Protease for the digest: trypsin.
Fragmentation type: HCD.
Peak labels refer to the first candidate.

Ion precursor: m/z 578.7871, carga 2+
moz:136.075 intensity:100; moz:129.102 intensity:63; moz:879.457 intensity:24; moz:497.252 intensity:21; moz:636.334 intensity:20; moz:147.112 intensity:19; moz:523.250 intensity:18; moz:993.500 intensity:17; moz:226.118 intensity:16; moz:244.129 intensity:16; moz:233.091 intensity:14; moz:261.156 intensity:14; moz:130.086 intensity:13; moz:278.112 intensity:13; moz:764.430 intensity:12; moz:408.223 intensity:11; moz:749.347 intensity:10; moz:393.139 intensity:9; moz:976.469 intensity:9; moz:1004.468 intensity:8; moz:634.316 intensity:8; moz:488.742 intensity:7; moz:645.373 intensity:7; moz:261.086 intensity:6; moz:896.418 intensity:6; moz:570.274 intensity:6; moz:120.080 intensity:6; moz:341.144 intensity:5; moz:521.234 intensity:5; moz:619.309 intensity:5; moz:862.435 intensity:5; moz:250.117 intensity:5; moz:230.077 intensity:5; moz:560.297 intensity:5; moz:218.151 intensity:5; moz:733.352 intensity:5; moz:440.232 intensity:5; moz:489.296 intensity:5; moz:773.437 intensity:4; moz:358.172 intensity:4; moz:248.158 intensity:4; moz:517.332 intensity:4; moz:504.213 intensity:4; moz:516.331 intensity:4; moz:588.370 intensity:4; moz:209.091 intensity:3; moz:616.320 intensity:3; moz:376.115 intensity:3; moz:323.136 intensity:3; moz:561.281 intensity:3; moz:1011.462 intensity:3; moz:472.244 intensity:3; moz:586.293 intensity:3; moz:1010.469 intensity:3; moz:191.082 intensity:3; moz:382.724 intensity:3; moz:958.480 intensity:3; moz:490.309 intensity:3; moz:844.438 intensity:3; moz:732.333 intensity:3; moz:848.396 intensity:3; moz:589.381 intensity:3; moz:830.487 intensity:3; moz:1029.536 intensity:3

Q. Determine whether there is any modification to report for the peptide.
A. No modifications to list.

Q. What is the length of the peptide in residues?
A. 9 amino acid residues.

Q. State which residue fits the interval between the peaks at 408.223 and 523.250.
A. The peaks are 115.027 apart, matching aspartate (D) with residue mass 115.027.

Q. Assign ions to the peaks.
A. y1 +K 147.112, y2 +N 261.156, y3 +F 408.223, y4 +D 523.250, y5 +I 636.334, y6 +K 764.430, y6(2+) 382.724, y7 +D 879.457, y7(2+) 440.232, y8 +N 993.500, y8(2+) 497.252, b2 +YN 278.112, b3 +D 393.139, b4 +K 521.234, b5 +I 634.316, b6 +D 749.347, b7 +F 896.418, b8 +N 1010.469, y1-H2O 129.102, y1-NH3 130.086, y2-NH3 244.129, y5-NH3 619.309, y7-NH3 862.435, y8-NH3 976.469, y8-NH3(2+) 488.742, b2-NH3 261.086, b3-NH3 376.115, b4-NH3 504.213, a2 250.117, parent-NH3(2+) 570.274, int ND 230.077, int NDK 358.172, imm(F) 120.080, imm(Y) 136.075

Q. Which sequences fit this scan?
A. YNDKIDFNK
Match probability: 0.99

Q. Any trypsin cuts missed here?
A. 1, namely after K4.